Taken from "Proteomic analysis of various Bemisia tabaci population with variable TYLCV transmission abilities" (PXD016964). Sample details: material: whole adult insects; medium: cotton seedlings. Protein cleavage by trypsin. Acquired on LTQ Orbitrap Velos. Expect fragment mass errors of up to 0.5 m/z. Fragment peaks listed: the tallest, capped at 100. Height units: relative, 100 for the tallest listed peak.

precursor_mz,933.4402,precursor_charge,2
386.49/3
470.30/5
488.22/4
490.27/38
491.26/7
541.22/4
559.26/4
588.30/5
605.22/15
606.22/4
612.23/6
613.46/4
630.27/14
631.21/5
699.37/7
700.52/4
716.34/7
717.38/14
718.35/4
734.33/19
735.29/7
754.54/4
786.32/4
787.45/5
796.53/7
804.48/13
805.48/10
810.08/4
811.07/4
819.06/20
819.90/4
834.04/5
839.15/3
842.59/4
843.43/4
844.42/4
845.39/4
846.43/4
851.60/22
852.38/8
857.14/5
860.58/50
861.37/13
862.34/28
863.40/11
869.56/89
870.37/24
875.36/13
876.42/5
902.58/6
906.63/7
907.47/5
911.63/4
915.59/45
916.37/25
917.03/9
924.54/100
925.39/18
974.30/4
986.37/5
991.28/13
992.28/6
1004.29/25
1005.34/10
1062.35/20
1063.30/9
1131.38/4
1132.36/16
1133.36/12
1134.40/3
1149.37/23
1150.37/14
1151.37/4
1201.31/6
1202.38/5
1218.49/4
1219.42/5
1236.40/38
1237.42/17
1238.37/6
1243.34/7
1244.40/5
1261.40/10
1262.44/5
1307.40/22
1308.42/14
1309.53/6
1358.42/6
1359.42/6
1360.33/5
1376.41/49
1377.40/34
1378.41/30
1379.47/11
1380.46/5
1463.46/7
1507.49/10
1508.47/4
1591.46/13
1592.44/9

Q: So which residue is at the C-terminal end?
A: K (lysine).

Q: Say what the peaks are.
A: b(4) = 488.22, y(4) = 490.27, y(4) iso1 = 491.26, b(5)-H2O = 541.22, b(5) = 559.26, y(5) = 605.22, y(5) iso1 = 606.22, b(6)-H2O = 612.23, b(6) = 630.27, b(6) iso1 = 631.21, b(7) = 717.38, b(7) iso1 = 718.35, y(6) = 734.33, y(6) iso1 = 735.29, b(8)-H2O = 786.32, y(15)(2+) = 819.06, b(9)-H2O = 857.14, b(16)(2+) or y(16)-H2O(2+) = 860.58, y(7) = 862.34, y(7) iso1 = 863.40, y(16)(2+) = 869.56, b(9) = 875.36, b(9) iso1 = 876.42, precursor-H2O(2+) = 924.54, y(8)-NH3 = 974.30, b(10)-H2O = 986.37, y(8) = 991.28, y(8) iso1 = 992.28, b(10) = 1004.29, b(10) iso1 = 1005.34, y(9) = 1062.35, y(9) iso1 = 1063.30, y(10)-H2O = 1131.38, b(11) = 1132.36, b(11) iso1 = 1133.36, y(10) = 1149.37, y(10) iso1 = 1150.37, y(11)-H2O = 1218.49, y(11)-NH3 = 1219.42, y(11) = 1236.40, y(11) iso1 = 1237.42, b(12)-H2O = 1243.34, b(12) = 1261.40, b(12) iso1 = 1262.44, y(12) = 1307.40, y(12) iso1 = 1308.42, b(13)-H2O = 1358.42, b(13)-NH3 = 1359.42, b(13) = 1376.41, b(13) iso1 = 1377.40, b(14) = 1463.46, y(14) = 1507.49, y(14) iso1 = 1508.47, b(15) = 1591.46, b(15) iso1 = 1592.44

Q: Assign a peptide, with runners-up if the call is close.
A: KTEEAASSAEKEDSQQK
Confidence: confident

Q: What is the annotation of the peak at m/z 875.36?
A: Peak at m/z 875.36, assigned b(9): the first 9 residues (KTEEAASSA), charge 1+.

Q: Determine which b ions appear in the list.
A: b4, b5, b6, b7, b9, b10, b11, b12, b13, b14 and b15.